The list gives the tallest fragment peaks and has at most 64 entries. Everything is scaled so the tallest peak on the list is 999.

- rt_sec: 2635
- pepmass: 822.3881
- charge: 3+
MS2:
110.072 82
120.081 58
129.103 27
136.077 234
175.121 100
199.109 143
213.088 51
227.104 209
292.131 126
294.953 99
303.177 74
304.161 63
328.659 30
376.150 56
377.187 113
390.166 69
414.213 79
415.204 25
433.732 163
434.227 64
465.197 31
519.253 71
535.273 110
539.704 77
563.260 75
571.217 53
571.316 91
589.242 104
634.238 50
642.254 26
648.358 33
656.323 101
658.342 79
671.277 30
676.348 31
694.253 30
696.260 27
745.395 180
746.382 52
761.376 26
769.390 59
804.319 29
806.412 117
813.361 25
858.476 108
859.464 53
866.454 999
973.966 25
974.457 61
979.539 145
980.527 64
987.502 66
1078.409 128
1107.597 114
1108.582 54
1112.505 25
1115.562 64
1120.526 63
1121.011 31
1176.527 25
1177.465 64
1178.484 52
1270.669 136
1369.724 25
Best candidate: PEYEDETMTVYQIPIHSEQR 99%
Formula: C107H161N27O38S | Theoretical neutral mass: 2464.1217 Da | Precursor mass error: +8.4 ppm | Share of listed intensity explained: 57% | Backbone bonds with an ion: 14 of 19 | Protein's organism: Homo sapiens | Residues the ladder does not order: P1-E2, E6-T9, S17-E18
Peak labels:
mz,ion
110.07,immonium H
136.08,immonium Y
175.12,y1
199.11,a2
227.10,b2
292.13,int. YQ
303.18,y2
328.66,y5^2
390.17,b3
414.21,y3-H2O
433.73,y7^2
519.25,y4
634.24,b5
656.32,y5
676.35,y11-H2O^2
769.39,y6
866.45,y7
973.97,y16^2
979.54,y8
1078.41,b9-H2O
1107.60,y9
1177.47,b10-H2O
1270.67,y10
1369.72,y11

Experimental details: Species sampled: Homo sapiens. Fragmentation by HCD.